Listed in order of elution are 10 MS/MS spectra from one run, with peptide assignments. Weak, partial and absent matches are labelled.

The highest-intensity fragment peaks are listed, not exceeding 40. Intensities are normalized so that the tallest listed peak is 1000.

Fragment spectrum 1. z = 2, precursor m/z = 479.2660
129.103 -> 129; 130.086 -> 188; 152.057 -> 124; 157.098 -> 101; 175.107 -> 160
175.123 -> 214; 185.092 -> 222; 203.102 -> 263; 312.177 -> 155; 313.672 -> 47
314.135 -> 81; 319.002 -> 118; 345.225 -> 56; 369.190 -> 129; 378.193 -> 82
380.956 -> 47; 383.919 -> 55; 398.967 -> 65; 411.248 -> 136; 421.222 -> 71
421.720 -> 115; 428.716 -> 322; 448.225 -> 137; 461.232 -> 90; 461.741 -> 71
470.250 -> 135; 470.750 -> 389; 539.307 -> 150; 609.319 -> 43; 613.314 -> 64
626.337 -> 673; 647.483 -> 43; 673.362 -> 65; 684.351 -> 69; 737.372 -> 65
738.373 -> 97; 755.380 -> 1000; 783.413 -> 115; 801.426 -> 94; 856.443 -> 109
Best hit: RQAQEAVR
Certainty: firm, 99%
Matched peaks:
  345.225 y3
  470.250 parent-H2O^2+
  470.750 parent-NH3^2+
  613.314 b5
  673.362 y6
  684.351 b6
  783.413 b7
  801.426 y7

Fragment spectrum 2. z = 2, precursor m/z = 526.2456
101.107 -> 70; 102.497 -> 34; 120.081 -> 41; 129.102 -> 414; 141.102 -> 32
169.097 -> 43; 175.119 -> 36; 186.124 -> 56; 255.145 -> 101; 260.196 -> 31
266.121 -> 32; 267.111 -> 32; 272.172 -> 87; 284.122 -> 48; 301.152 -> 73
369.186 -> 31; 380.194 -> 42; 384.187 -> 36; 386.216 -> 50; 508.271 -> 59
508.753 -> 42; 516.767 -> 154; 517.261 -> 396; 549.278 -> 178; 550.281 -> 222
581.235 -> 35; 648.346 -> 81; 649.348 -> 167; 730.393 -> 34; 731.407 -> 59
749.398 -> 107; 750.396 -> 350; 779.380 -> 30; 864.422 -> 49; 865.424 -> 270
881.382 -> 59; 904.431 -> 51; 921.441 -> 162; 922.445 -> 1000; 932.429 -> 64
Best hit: VASGGVCTDSR
Certainty: good, 90%
Matched peaks:
  175.119 y1
  581.235 y5
  881.382 y9
Probably co-isolated: KGDTVYNPR (2+), giving b2 186.124, y2 272.172, b3 301.152, y3 386.216, y4 549.278, y5 648.346, y6 749.398, y7 864.422, y8 921.441

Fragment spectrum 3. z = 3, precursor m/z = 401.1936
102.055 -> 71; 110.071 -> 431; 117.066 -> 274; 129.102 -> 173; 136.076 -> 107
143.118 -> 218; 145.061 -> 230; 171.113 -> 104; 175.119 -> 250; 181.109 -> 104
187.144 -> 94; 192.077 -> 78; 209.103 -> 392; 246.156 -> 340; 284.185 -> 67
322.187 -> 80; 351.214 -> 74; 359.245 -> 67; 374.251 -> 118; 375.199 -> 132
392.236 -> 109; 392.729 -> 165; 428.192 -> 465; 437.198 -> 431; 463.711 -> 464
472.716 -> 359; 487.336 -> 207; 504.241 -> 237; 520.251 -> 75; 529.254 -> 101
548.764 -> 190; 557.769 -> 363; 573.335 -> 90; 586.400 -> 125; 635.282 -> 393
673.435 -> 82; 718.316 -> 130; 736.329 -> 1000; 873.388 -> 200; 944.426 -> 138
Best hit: SGIAHTMEEAR
Certainty: firm, 99%
Matched peaks:
  102.055 imm. E
  110.071 imm. H
  117.066 a2
  143.118 internal GI-CO
  145.061 b2
  171.113 internal GI
  175.119 y1
  181.109 internal AH-CO
  209.103 internal AH
  246.156 y2
  322.187 internal IAH
  375.199 y3
  428.192 y7-H2O^2+
  437.198 y7^2+
  463.711 y8-H2O^2+
  472.716 y8^2+
  504.241 y4
  520.251 y9-H2O^2+
  529.254 y9^2+
  548.764 y10-H2O^2+
  557.769 y10^2+
  635.282 y5
  718.316 y6-H2O
  736.329 y6
  873.388 y7
  944.426 y8

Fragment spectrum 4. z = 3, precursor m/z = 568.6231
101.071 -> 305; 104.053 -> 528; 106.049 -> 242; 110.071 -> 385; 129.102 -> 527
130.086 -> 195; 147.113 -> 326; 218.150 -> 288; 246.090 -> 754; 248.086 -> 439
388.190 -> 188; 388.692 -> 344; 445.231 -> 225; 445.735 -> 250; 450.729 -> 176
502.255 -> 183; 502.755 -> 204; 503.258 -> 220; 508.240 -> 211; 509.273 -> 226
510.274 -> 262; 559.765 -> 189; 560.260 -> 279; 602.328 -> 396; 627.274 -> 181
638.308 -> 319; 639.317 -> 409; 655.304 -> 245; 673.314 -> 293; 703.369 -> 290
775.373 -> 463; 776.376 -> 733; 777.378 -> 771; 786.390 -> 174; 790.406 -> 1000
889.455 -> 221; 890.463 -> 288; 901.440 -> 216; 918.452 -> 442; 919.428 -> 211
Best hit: EKAESQLQSTNEAIR
Certainty: good, 90%
Matched peaks:
  101.071 imm. Q
  450.729 y8-H2O^2+
  602.328 y5
  655.304 b6-H2O
  673.314 b6
  703.369 y6
  786.390 b7
  790.406 y7
  901.440 y8-NH3
  918.452 y8

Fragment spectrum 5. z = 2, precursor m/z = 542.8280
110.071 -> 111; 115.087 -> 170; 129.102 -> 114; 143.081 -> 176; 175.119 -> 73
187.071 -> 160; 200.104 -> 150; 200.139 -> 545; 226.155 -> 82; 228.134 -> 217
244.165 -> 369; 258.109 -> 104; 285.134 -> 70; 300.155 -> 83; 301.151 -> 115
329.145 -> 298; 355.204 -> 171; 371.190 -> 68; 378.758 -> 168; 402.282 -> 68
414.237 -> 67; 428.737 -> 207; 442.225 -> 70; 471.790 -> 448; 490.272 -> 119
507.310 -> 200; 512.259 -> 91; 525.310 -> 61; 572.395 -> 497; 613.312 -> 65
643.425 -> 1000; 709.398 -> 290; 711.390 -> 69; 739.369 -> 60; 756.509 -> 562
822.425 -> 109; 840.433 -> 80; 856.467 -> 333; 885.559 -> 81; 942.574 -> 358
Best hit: AAGEIAGLKVR
Certainty: firm, 99%
Matched peaks:
  115.087 a2
  143.081 b2
  175.119 y1
  187.071 internal GE
  200.104 b3
  258.109 internal AGE
  300.155 internal GEI
  301.151 a4
  329.145 b4
  371.190 internal AGEI
  378.758 y7^2+
  402.282 y3
  471.790 y9^2+
  507.310 y10^2+
  643.425 y6
  756.509 y7
  885.559 y8
  942.574 y9
Probably co-isolated: NIFHGGITPK (2+), giving b2 228.134, y2 244.165, b4 512.259, y7 709.398, b8 840.433, y8 856.467

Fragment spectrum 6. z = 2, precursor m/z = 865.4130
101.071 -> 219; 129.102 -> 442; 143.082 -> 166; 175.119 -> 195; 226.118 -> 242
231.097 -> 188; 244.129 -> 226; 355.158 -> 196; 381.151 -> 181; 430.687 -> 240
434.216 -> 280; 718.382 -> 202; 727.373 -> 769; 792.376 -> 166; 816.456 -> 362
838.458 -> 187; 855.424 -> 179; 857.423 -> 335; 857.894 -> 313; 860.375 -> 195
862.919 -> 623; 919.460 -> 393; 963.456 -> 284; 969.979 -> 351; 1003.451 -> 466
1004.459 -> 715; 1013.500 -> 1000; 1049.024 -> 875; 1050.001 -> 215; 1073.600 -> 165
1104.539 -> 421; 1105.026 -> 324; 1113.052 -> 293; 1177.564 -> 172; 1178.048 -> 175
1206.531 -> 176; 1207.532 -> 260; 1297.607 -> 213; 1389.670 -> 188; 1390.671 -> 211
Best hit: RGEVIGDPDELDMQR
Certainty: tentative, 60%
Matched peaks:
  101.071 imm. Q
  175.119 y1
  434.216 y3
  727.373 b7
  1003.451 y8

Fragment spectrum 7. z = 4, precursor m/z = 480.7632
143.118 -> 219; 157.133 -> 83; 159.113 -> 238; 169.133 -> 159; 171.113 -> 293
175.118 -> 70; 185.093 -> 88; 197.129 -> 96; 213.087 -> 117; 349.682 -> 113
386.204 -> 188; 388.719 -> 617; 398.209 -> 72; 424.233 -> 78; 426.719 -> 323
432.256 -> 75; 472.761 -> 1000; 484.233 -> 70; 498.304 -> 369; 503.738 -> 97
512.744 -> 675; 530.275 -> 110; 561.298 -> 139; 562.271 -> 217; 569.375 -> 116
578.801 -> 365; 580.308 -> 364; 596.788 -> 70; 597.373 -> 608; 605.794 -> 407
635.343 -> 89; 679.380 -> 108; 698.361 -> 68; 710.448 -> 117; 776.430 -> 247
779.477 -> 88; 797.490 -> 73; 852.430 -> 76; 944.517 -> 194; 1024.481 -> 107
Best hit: VRLEVISVGDGPHEVSAR
Certainty: firm, 99%
Matched peaks:
  175.118 y1
  349.682 y6^2+
  398.209 y7^2+
  426.719 y8^2+
  432.256 y4
  484.233 y9^2+
  498.304 b4
  503.738 y10-H2O^2+
  512.744 y10^2+
  561.298 y5
  569.375 a5
  596.788 y12-H2O^2+
  597.373 b5
  605.794 y12^2+
  698.361 y6
  779.477 b7-H2O
  797.490 b7
  852.430 y8
  1024.481 y10

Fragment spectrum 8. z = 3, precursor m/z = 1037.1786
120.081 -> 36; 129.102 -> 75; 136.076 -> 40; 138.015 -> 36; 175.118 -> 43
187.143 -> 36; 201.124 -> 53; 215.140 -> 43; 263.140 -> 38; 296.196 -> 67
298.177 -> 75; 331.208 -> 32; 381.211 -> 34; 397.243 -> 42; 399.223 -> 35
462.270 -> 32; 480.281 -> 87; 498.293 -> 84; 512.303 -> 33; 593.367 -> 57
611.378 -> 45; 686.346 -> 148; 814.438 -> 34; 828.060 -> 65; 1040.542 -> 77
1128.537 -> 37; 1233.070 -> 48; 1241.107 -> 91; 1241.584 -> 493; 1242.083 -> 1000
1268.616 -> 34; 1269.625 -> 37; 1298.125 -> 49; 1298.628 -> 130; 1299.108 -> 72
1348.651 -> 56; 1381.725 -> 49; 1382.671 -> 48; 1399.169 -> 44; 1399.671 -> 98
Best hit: VTITTLPENAEEMAEVLNNPEKPEEGVR
Certainty: good, 90%
Matched peaks:
  175.118 y1
  201.124 b2
  296.196 b3-H2O
  331.208 y3
  397.243 b4-H2O
  498.293 b5-H2O
  611.378 b6-H2O
  686.346 y6
  814.438 y7
  1040.542 b10
  1268.616 y11
  1269.625 y11 13C
  1298.628 b12
  1381.725 y12

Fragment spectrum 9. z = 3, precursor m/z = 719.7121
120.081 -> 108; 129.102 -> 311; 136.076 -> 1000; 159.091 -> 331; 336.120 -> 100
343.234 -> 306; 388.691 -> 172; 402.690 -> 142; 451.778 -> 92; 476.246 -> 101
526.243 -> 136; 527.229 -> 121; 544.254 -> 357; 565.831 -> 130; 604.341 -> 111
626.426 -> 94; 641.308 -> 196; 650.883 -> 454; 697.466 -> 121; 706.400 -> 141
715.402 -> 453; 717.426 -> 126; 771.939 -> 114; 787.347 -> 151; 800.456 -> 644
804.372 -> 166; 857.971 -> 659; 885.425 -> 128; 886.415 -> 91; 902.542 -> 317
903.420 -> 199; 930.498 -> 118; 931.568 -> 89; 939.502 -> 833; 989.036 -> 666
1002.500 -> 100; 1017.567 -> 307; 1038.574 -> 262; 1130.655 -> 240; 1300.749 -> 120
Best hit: YGWYDKVWQAYAGLIPVK
Certainty: tentative, 60%
Matched peaks:
  129.102 y1-H2O
  136.076 imm. Y
  159.091 imm. W
  343.234 y3
  626.426 y6
  697.466 y7
  931.568 y9
  989.036 y17-NH3^2+
Probably co-isolated: QLGMNPYVVYDGLEGLIDGKIKEATR (4+), giving y4 476.246, b5 544.254, y5 604.341, b6 641.308, y6 717.426, b7 804.372, y8 902.542, y9 1017.567, y10 1130.655

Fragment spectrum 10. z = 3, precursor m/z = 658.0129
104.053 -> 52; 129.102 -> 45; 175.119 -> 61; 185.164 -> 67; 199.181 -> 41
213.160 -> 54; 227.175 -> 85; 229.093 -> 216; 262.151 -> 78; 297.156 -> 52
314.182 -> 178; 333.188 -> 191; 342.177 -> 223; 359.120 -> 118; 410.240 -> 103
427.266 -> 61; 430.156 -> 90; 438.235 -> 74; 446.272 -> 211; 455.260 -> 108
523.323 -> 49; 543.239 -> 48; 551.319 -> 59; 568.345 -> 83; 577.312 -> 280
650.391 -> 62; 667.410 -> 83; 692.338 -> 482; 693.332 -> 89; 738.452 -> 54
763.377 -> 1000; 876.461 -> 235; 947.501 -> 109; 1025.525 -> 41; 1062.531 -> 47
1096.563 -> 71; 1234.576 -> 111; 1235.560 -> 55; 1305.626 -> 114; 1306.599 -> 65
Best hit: GGNIILVAGDDAIADMLASR
Certainty: firm, 99%
Matched peaks:
  104.053 imm. M
  175.119 y1
  185.164 internal LV-CO
  199.181 internal II-CO
  213.160 internal LV
  227.175 internal II
  229.093 b3
  262.151 y2
  314.182 a4
  333.188 y3
  342.177 b4
  359.120 internal AGDD
  427.266 a5
  438.235 b5-NH3
  446.272 y4
  455.260 b5
  551.319 b6-NH3
  568.345 b6
  577.312 y5
  650.391 b7-NH3
  667.410 b7
  692.338 y6
  738.452 b8
  763.377 y7
  876.461 y8
  947.501 y9
  1025.525 b11
  1062.531 y10
  1096.563 b12
  1234.576 y12

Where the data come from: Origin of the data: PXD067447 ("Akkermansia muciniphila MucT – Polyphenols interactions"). Sample species: Akkermansia muciniphila ATCC BAA-835. Conditions of this sample: strain: MucT (ATCC BAA-835); material: cells; medium: basal medium; treatment: vehicle control; time: 21 h. Enzyme used for proteolysis: trypsin. Instrument = Orbitrap Exploris 480; fragmentation = HCD.